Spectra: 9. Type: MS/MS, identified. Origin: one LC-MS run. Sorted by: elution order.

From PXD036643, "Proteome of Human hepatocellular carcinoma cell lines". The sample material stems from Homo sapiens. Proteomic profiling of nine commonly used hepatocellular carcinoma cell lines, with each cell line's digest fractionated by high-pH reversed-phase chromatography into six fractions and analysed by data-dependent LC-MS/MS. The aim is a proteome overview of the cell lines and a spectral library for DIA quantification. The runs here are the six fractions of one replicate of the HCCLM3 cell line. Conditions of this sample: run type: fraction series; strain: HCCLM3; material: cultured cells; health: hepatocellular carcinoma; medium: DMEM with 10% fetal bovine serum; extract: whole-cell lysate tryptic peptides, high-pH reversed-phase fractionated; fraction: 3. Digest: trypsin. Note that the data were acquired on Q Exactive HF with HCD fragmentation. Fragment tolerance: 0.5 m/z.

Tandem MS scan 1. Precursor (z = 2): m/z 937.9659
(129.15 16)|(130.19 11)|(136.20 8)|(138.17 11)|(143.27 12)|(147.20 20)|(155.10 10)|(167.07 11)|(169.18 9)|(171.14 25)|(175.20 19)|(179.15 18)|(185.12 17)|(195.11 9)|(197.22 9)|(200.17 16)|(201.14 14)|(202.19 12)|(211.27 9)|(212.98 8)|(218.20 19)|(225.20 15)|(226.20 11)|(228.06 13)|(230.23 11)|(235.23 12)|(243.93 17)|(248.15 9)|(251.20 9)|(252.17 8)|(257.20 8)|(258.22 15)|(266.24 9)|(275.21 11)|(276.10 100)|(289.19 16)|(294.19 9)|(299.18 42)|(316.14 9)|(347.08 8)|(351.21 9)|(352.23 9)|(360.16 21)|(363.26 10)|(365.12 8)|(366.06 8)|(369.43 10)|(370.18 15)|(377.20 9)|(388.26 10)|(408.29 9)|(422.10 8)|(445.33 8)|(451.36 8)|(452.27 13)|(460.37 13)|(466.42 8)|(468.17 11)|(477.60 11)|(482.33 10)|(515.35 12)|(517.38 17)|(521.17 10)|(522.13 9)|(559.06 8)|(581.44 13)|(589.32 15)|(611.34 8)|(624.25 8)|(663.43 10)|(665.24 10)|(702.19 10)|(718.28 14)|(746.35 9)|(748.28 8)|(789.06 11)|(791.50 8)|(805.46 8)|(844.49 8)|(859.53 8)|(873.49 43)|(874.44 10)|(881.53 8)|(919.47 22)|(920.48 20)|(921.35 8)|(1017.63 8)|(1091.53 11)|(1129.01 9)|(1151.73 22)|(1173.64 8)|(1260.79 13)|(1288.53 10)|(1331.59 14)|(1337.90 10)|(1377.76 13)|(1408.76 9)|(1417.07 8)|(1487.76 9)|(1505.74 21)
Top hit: GLQAPAGEPTQEASGVAAAK plus a sodium ion in place of a proton (+21.982 Da), site not determined - 90%
Protein: ATP-binding cassette sub-family D member 1 (ABCD1, P33897)
Species: Homo sapiens
Explained peaks:
- 129.15: y1-H2O+
- 136.20: y3-H2O++
- 147.20: y1+
- 171.14: b2+
- 200.17: y2-H2O+
- 218.20: y2+
- 289.19: y3+
- 299.18: b3+
- 352.23: b4-H2O+
- 360.16: y4+
- 370.18: b4+
- 789.06: y17++
- 1408.76: y15+
- 1487.76: y16-H2O+ or a16+
- 1505.74: y16+

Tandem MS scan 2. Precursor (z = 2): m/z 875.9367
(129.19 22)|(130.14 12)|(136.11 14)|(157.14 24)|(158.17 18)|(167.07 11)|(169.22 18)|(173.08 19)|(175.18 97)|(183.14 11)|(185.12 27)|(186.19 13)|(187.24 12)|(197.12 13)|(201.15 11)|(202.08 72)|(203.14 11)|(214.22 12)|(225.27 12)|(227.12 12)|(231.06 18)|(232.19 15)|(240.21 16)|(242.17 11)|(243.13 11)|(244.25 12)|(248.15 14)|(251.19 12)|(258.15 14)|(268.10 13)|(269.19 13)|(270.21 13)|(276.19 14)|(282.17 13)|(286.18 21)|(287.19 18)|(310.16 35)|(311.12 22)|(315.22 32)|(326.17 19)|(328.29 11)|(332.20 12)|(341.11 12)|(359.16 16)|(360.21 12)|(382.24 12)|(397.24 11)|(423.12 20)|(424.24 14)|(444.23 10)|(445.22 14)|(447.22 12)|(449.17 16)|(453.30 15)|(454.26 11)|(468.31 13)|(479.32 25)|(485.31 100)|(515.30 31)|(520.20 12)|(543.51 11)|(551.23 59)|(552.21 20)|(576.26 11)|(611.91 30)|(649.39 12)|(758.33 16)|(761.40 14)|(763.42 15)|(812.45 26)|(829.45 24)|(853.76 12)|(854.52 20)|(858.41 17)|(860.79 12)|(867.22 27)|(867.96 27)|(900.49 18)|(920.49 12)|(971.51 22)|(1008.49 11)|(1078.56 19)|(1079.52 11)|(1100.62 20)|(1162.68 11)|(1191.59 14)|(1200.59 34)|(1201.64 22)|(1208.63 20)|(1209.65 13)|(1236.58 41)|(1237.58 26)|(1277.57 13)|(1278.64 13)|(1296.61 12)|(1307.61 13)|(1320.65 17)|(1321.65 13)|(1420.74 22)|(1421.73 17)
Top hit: SNLVDNTNQVEVLQR with a sodium ion in place of a proton (+21.982 Da) (unlocalised) - 90%
Explained peaks:
- 157.14: y1-H2O+
- 175.18: y1+
- 185.12: b2-NH3+
- 202.08: b2+
- 286.18: y2-NH3+
- 315.22: b3+
- 397.24: b4-NH3+
- 515.30: y4+
- 551.23: b5+
- 552.21: b5+ M+1
- 854.52: y7-NH3+
- 867.22: precursor-H2O++
- 1008.49: b9+
- 1200.59: y10+
- 1201.64: y10+ M+1
- 1236.58: b11+
- 1237.58: b11+ M+1
- 1320.65: y11-NH3+
- 1321.65: y11-NH3+ M+1

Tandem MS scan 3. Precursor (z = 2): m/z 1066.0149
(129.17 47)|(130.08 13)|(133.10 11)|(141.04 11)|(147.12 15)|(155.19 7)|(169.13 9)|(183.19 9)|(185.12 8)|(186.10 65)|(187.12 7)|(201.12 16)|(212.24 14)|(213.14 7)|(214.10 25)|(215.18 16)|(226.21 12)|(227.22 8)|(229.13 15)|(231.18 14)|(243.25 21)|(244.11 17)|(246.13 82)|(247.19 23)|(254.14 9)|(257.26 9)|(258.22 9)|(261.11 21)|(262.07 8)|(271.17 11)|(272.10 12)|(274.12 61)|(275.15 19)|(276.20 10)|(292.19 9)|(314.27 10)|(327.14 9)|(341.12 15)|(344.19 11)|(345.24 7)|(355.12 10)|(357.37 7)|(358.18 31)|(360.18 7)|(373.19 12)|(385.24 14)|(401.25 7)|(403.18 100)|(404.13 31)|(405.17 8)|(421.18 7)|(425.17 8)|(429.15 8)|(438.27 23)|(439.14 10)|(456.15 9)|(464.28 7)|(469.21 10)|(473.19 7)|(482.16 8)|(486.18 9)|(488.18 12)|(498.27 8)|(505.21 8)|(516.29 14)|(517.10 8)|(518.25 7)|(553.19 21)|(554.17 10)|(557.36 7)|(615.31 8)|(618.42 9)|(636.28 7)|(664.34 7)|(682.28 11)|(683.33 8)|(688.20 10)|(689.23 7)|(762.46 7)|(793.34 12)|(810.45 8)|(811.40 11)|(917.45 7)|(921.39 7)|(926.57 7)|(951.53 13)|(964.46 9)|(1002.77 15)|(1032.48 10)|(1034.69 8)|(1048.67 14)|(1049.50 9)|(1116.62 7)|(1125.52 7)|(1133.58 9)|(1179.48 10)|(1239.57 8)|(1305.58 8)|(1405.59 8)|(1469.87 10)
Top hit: C(cam)LELFTELAEDKEN(deam)YKK - 98%
Molecular formula: C94H147N21O33S
Protein: Heat shock protein HSP 90-alpha (HSP90AA1, P07900)
Species: Homo sapiens
Explained peaks:
- 129.17: y1-H2O+
- 133.10: a1+
- 147.12: y1+
- 246.13: a2+
- 257.26: y2-H2O+
- 258.22: y2-NH3+
- 274.12: b2+
- 385.24: b3-H2O+
- 403.18: b3+
- 404.13: b3+ M+1
- 421.18: y3-NH3+
- 438.27: y3+
- 488.18: a4+
- 498.27: b4-H2O+
- 516.29: b4+
- 553.19: y4+
- 554.17: y4+ M+1
- 664.34: y5-H2O+
- 682.28: y5+
- 810.45: y6+
- 1125.52: y9+

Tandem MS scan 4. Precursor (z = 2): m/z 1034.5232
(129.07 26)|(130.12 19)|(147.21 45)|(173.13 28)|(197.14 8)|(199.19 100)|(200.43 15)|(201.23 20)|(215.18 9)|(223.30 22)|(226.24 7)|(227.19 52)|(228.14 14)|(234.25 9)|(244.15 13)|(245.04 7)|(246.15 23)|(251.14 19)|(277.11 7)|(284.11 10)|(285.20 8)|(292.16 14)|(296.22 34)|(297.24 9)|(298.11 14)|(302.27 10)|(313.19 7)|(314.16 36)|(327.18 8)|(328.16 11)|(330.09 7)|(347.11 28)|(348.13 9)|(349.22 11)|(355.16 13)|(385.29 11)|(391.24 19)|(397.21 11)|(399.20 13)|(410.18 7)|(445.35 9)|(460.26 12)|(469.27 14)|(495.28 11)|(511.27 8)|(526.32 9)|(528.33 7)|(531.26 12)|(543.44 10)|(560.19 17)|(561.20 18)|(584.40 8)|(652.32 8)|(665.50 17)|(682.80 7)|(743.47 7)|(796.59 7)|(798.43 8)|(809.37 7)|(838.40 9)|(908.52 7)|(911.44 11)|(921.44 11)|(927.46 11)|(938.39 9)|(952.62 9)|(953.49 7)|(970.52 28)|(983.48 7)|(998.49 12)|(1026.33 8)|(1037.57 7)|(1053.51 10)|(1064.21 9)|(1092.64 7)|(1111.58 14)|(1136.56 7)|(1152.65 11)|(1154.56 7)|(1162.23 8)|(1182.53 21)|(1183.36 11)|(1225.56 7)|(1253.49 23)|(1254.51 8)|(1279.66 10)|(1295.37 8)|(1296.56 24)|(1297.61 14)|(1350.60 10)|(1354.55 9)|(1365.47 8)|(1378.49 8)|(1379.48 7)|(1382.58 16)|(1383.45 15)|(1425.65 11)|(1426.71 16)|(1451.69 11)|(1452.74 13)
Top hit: LISLTDENALSGNEELTVK with a sodium ion in place of a proton (+21.982 Da); the site is not settled - 90%
Protein: Endoplasmin (HSP90B1, P14625)
Species: Homo sapiens
Explained peaks:
- 129.07: y1-H2O+
- 147.21: y1+
- 199.19: a2+
- 227.19: b2+
- 246.15: y2+
- 296.22: b3-H2O+
- 314.16: b3+
- 330.09: y3-NH3+
- 347.11: y3+
- 399.20: a4+
- 410.18: b4-NH3+
- 460.26: y4+
- 511.27: b5-NH3+
- 528.33: b5+
- 911.44: y8+
- 921.44: y17++
- 998.49: y9+
- 1053.51: b10-NH3+
- 1111.58: y10+
- 1182.53: y11+
- 1183.36: y11+ M+1
- 1296.56: y12+
- 1297.61: y12+ M+1
- 1425.65: y13+

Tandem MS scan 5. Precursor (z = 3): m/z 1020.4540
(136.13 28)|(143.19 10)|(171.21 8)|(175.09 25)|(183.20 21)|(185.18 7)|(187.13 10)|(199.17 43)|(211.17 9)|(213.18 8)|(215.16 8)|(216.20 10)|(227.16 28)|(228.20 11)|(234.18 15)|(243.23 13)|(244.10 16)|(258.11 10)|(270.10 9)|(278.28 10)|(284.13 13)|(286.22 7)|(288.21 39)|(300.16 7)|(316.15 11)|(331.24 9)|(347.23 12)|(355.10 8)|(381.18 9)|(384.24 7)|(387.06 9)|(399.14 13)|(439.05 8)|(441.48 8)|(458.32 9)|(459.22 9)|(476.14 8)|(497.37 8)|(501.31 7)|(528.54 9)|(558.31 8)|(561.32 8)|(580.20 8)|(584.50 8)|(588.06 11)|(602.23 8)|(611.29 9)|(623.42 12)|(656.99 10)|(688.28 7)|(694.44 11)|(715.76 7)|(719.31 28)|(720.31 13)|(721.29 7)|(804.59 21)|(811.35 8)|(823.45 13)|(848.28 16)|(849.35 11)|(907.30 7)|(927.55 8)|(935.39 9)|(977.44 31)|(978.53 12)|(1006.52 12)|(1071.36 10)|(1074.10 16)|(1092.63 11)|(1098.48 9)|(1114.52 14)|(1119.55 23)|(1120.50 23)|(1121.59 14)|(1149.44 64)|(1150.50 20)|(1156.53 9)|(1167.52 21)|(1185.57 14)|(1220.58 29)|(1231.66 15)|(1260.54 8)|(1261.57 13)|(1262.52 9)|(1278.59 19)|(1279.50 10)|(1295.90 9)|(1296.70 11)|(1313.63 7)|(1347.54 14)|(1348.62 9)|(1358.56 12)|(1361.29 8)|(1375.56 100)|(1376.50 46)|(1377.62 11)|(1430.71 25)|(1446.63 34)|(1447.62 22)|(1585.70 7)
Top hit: LLNQEEGEYYNVPIPEGDEEGNMELR with a sodium ion in place of a proton (+21.982 Da); the site is not settled - 90%
Protein: Protein kinase C alpha type (PRKCA, P17252)
Species: Homo sapiens
Explained peaks:
- 136.13: imm Y
- 175.09: y1+
- 199.17: a2+
- 227.16: b2+
- 288.21: y2+
- 580.20: b5-H2O+
- 719.31: y6+
- 720.31: y6+ M+1
- 848.28: y7+
- 849.35: y7+ M+1
- 907.30: a8+
- 935.39: b8+
- 977.44: y8+
- 978.53: y8+ M+1
- 1098.48: b9+
- 1149.44: y10+
- 1150.50: y10+ M+1
- 1231.66: y21++
- 1260.54: y11-H2O+
- 1261.57: b10+
- 1262.52: b10+ M+1
- 1278.59: y11+
- 1279.50: y11+ M+1
- 1295.90: y22++
- 1347.54: a11+
- 1358.56: b11-NH3+ or y12-NH3+
- 1375.56: y12+ or b11+
- 1446.63: a12+
- 1585.70: y14+

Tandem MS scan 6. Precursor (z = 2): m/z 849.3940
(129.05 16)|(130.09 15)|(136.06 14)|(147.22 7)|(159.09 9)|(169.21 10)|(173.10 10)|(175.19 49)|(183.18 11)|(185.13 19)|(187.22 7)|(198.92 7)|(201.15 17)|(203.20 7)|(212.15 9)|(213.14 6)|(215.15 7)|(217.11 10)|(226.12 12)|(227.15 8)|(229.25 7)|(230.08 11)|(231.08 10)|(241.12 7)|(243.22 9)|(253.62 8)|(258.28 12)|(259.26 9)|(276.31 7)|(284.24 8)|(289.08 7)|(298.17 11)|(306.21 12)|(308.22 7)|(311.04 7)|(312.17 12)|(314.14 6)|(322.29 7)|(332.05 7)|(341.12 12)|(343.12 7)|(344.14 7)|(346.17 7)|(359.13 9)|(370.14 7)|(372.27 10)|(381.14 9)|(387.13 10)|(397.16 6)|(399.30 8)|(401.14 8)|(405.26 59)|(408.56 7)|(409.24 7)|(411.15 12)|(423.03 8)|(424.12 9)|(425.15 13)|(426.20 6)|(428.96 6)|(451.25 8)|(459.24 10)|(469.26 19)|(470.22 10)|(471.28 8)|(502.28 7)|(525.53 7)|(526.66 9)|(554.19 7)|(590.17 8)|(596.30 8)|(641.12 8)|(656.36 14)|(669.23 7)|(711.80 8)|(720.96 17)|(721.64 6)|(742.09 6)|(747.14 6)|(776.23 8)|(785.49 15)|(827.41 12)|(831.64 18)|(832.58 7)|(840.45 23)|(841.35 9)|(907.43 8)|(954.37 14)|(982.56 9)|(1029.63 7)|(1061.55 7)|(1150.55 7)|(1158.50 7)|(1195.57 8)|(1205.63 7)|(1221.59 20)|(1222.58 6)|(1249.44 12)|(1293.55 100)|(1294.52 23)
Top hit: GAEEMETVIPVDVMR plus a sodium ion in place of a proton (+21.982 Da), site not determined - 90%
Protein: Parkinson disease protein 7 (PARK7, Q99497)
Species: Homo sapiens
Explained peaks:
- 129.05: b2+
- 175.19: y1+
- 230.08: a3+
- 241.12: b3-NH3+
- 258.28: b3+
- 289.08: y2-NH3+
- 306.21: y2+
- 359.13: a4+
- 387.13: b4+
- 405.26: y3+
- 502.28: y4-H2O+
- 656.36: y11++
- 669.23: b6+
- 720.96: y12++
- 785.49: y13++
- 840.45: precursor-H2O++
- 982.56: b9+
- 1029.63: y9+
- 1061.55: b10-H2O+
- 1150.55: a11+
- 1293.55: b12+
- 1294.52: b12+ M+1

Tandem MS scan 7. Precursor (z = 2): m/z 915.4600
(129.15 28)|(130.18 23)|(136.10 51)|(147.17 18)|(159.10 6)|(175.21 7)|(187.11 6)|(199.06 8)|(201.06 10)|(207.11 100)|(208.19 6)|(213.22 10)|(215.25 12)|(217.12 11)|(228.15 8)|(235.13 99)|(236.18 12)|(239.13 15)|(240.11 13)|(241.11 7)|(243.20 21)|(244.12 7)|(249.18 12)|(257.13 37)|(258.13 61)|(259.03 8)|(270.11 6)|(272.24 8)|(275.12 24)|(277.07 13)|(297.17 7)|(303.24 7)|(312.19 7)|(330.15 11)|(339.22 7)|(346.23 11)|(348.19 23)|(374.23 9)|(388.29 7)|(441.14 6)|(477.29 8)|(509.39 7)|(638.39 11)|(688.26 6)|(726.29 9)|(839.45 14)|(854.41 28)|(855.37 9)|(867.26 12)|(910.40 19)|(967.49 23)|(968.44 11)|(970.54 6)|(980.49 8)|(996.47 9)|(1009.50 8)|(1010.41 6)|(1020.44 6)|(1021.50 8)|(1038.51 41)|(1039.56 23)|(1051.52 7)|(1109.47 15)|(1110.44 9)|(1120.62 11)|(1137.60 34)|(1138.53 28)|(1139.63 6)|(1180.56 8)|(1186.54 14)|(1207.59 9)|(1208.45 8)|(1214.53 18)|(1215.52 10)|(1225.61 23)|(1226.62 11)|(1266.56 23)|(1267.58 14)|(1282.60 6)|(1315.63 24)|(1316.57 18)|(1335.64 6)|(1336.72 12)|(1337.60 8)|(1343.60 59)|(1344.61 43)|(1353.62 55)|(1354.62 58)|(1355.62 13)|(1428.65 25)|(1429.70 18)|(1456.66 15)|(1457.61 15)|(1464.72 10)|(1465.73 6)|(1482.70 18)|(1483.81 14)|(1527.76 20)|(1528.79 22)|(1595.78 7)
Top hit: AYLESEVAISEELVQK, carrying a sodium ion in place of a proton (+21.982 Da) at an undetermined site - 90%
Protein: Reticulon-4 (RTN4, Q9NQC3)
Species: Homo sapiens
Explained peaks:
- 136.10: imm Y
- 147.17: y1+
- 207.11: a2+
- 217.12: b2-H2O+
- 235.13: b2+
- 257.13: y2-H2O+
- 258.13: y2-NH3+
- 275.12: y2+
- 330.15: b3-H2O+
- 348.19: b3+
- 374.23: y3+
- 477.29: b4+
- 638.39: y5+
- 854.41: y7+
- 855.37: y7+ M+1
- 967.49: y8+
- 968.44: y8+ M+1
- 1020.44: y9-H2O+
- 1021.50: y9-NH3+
- 1038.51: y9+
- 1039.56: y9+ M+1
- 1137.60: y10+
- 1138.53: y10+ M+1
- 1266.56: y11+
- 1267.58: y11+ M+1
- 1315.63: a12+
- 1335.64: y12-H2O+
- 1343.60: b12+
- 1344.61: b12+ M+1
- 1353.62: y12+
- 1354.62: y12+ M+1
- 1428.65: a13+
- 1456.66: b13+
- 1457.61: b13+ M+1
- 1464.72: y13-H2O+
- 1482.70: y13+
- 1483.81: y13+ M+1
- 1527.76: a14+
- 1595.78: y14+

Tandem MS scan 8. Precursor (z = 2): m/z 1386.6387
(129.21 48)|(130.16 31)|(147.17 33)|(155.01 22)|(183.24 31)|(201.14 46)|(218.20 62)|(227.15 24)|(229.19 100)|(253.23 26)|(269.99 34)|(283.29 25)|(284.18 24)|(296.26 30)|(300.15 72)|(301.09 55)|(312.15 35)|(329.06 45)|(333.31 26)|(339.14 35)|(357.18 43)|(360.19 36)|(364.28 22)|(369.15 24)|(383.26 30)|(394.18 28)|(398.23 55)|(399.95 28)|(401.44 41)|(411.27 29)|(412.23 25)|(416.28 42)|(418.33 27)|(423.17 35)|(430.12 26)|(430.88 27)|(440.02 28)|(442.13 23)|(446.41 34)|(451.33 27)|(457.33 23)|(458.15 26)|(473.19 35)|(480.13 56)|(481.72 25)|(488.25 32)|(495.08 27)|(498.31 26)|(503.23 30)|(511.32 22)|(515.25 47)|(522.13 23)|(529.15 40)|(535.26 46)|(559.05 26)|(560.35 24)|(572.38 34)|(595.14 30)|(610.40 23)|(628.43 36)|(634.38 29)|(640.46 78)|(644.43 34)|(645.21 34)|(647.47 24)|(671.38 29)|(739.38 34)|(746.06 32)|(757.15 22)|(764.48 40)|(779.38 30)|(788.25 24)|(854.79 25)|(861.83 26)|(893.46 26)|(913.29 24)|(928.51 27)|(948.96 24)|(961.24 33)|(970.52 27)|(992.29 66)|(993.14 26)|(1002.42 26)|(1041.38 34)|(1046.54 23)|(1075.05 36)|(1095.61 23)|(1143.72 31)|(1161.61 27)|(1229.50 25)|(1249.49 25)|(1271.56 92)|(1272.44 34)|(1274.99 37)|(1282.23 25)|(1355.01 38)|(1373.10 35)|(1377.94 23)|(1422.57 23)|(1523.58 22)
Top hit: IDATQVEVNPFGETPEGQVVC(cam)FDAK with a sodium ion in place of a proton (+21.982 Da); the site is not settled - 90%
Protein: Succinate--CoA ligase [GDP-forming] subunit beta, mitochondrial (SUCLG2, Q96I99)
Species: Homo sapiens
Explained peaks:
- 129.21: y1-H2O+
- 147.17: y1+
- 201.14: a2+
- 218.20: y2+
- 229.19: b2+
- 300.15: b3+
- 333.31: y3+
- 383.26: b4-H2O+
- 401.44: b4+
- 480.13: y4+
- 511.32: b5-H2O+
- 529.15: b5+
- 610.40: b6-H2O+
- 628.43: b6+
- 640.46: y5+
- 739.38: y6+
- 970.52: b9+
- 1249.49: y11+
- 1271.56: b12+
- 1272.44: b12+ M+1
- 1377.94: precursor-H2O++
- 1422.57: b13+
- 1523.58: b14+

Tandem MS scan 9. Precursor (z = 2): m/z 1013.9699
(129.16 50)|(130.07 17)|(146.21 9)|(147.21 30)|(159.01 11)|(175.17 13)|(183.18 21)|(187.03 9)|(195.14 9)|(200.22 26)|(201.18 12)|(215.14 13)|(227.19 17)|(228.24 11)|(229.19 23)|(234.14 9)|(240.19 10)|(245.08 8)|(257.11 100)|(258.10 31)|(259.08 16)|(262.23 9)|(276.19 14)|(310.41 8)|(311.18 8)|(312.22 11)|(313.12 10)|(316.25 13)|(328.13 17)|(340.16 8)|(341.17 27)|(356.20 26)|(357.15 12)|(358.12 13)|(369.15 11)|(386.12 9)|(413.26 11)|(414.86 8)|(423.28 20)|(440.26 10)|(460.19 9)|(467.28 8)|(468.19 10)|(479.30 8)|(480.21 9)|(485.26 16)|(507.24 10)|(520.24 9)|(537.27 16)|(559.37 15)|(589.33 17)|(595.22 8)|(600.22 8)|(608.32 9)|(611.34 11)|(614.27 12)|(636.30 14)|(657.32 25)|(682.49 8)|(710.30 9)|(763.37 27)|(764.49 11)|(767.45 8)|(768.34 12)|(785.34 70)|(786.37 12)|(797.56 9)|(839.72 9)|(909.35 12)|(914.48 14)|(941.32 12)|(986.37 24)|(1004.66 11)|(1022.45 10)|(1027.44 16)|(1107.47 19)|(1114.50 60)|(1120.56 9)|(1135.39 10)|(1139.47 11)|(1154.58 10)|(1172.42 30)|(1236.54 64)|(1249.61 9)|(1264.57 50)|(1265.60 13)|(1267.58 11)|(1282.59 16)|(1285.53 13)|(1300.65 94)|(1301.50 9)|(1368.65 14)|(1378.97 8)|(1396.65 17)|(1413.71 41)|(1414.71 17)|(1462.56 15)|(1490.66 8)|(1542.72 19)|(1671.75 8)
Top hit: GAQVEEIWSLEPENFEK with a sodium ion in place of a proton (+21.982 Da); the site is not settled - 90%
Protein: Ubiquitin carboxyl-terminal hydrolase isozyme L5 (UCHL5, Q9Y5K5)
Species: Homo sapiens
Explained peaks:
- 129.16: b2+ or y1-H2O+
- 147.21: y1+
- 159.01: imm W
- 229.19: a3+
- 240.19: b3-NH3+
- 257.11: b3+
- 276.19: y2+
- 328.13: a4+
- 356.20: b4+
- 423.28: y3+
- 467.28: b5-H2O+
- 468.19: b5-NH3+
- 485.26: b5+
- 520.24: y4-NH3+
- 537.27: y4+
- 614.27: b6+
- 710.30: b7-NH3+
- 763.37: y6+
- 764.49: y6+ M+1
- 914.48: y7+
- 1027.44: y8+
- 1114.50: y9+
- 1264.57: b11+
- 1265.60: b11+ M+1
- 1282.59: y10-H2O+
- 1300.65: y10+
- 1301.50: y10+ M+1
- 1396.65: y11-NH3+
- 1413.71: y11+
- 1414.71: y11+ M+1
- 1490.66: b13+
- 1542.72: y12+
- 1671.75: y13+